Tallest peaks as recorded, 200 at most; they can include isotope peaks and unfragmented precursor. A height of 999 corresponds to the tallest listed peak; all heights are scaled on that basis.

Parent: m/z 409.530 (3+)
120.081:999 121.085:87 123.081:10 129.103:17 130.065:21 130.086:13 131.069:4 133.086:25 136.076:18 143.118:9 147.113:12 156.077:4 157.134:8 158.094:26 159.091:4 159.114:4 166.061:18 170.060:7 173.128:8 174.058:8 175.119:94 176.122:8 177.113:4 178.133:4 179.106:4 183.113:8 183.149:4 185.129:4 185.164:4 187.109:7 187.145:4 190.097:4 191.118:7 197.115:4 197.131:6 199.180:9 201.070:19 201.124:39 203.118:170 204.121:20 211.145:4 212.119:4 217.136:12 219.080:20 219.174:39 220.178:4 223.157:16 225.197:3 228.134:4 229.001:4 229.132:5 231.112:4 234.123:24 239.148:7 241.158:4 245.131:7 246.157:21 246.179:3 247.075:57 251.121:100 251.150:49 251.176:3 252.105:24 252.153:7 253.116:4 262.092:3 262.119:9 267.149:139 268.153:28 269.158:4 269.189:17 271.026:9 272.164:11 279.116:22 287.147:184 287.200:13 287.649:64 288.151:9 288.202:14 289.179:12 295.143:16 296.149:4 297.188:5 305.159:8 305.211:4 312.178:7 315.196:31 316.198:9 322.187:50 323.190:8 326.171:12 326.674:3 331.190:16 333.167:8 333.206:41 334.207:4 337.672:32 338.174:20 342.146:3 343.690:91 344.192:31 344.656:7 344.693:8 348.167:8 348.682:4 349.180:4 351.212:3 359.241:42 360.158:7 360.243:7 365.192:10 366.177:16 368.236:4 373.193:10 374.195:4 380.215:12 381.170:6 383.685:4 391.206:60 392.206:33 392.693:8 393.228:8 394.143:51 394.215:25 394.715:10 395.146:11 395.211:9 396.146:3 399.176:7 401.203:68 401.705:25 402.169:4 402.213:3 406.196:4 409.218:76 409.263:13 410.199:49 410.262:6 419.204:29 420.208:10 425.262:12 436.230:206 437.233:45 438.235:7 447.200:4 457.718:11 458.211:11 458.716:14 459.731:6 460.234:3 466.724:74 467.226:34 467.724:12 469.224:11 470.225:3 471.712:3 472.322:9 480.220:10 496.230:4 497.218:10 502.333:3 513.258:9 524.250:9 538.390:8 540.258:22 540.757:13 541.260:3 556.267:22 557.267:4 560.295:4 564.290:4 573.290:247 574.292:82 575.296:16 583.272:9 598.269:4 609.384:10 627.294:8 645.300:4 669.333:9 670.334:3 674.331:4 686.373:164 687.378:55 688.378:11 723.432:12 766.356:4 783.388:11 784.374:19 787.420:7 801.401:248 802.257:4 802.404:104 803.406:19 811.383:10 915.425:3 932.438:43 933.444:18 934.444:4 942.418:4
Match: FFMDLHNFR (high, 99%)
Modified residues: none
Chemical formula: C58H79N15O13S
Matched intensity: 72%
Backbone bonds with an ion: 8 of 8
Species: Homo sapiens
Measured neutral mass: 1225.568 Da
Matched peaks: 120.081 = imm. F | 801.401 = y(6) | 573.290 = y(4) | 436.230 = y(3) | 287.147 = y(4)++ | 686.373 = y(5) | 267.149 = a(2) | 802.404 = y(6) iso1 | 251.121 = FM-CO internal | 175.119 = y(1) | 343.690 = y(5)++ | 121.085 = imm. F iso1 | 574.292 = y(4) iso1 | 466.724 = y(7)++ | 401.203 = y(6)++ | 287.649 = y(4)++ iso1 | 247.075 = MD internal | 687.378 = y(5) iso1 | 394.143 = FMD internal | 322.187 = y(2) | 251.150 = LH internal | 437.233 = y(3) iso1 | 932.438 = y(7) | 467.226 = y(7)++ iso1 | 344.192 = y(5)++ iso1 | 419.204 = y(3)-NH3 | 268.153 = a(2) iso1 | 158.094 = y(1)-NH3 | 401.705 = y(6)++ iso1 | 234.123 = NF-CO internal | 556.267 = y(4)-NH3 | 279.116 = FM internal | 540.258 = y(8)++ | 219.080 = MD-CO internal | 784.374 = y(6)-NH3 | 803.406 = y(6) iso2 | 933.444 = y(7) iso1 | 366.177 = DLH internal | 575.296 = y(4) iso2 | 295.143 = b(2) | 223.157 = LH-CO internal | 540.757 = y(8)++ iso1 | 467.724 = y(7)++ iso2 | 457.718 = y(7)-H2O++ | 688.378 = y(5) iso2 | 395.146 = FMD internal iso1 | 783.388 = y(6)-H2O | 458.211 = y(7)-NH3++ | 480.220 = DLHN internal | 497.218 = MDLH internal | 420.208 = y(3)-NH3 iso1 | 365.192 = LHN internal | 262.119 = NF internal | 288.151 = y(4)++ iso2 | 344.693 = y(5)++ iso2 | 392.693 = y(6)-NH3++ | 323.190 = y(2) iso1 | 305.159 = y(2)-NH3 | 176.122 = y(1) iso1 | 252.153 = LH internal iso1 | 399.176 = HNF internal | 438.235 = y(3) iso2 | 360.158 = MDL internal | 269.158 = a(2) iso2 | 934.444 = y(7) iso2 | 296.149 = b(2) iso1 | 557.267 = y(4)-NH3 iso1 | 396.146 = FMD internal iso2 | 541.260 = y(8)++ iso2

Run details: The sample is from Homo sapiens. Recorded for this sample: run type: fraction series; strain: HEK293; material: cells; dose: 250 µg peptide; fraction: 06. Fragmentation = HCD.